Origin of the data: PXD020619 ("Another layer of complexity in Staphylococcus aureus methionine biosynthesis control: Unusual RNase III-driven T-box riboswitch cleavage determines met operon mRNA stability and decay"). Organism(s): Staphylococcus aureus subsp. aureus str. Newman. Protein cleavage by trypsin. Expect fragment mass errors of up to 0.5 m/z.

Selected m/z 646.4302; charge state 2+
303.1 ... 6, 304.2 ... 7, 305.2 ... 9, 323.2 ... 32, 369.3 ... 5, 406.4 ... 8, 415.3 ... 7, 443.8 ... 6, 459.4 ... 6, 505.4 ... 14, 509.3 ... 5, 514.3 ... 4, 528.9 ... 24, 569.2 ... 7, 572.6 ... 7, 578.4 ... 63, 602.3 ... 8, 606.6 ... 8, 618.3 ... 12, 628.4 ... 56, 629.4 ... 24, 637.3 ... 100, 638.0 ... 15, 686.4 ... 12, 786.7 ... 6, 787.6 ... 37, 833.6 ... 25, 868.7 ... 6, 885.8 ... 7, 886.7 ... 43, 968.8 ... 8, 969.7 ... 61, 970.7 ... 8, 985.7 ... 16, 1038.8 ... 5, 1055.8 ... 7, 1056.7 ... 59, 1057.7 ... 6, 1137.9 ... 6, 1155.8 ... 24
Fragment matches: 323.2 = y3 +PAK[+8.0142], 459.4 = y4 +K[+8.0142], 572.6 = y5 +L, 686.4 = y6 +N, 787.6 = y7 +T, 886.7 = y8 +V, 985.7 = y9 +V, 1056.7 = y10 +A, 528.9 = y10^2+, 1155.8 = y11 +V, 578.4 = y11^2+, 406.4 = b4, 505.4 = b5 +V, 606.6 = b6 +T, 833.6 = b8 +NL, 969.7 = b9 +K[+8.0142], 305.2 = y3-H2O, 868.7 = y8-H2O, 968.8 = y9-NH3, 637.3 = precursor-H2O^2+, 970.7 = b9 M+1, 1057.7 = y10 M+1
Top candidate: K[+8.0142]VAVVTNLK[+8.0142]PAK[+8.0142]
Confidence: very high
Mods: a heavy SILAC label on K1, a heavy SILAC label on K9 and a heavy SILAC label on K12
Error: +0.7 ppm
Matched intensity: 75%
Cleavages seen: 9 of 11
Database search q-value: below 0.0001
Source protein: Methionine--tRNA ligase (metG, P67578)
Protein's organism: Staphylococcus aureus
Residues the ladder does not order: P10-K12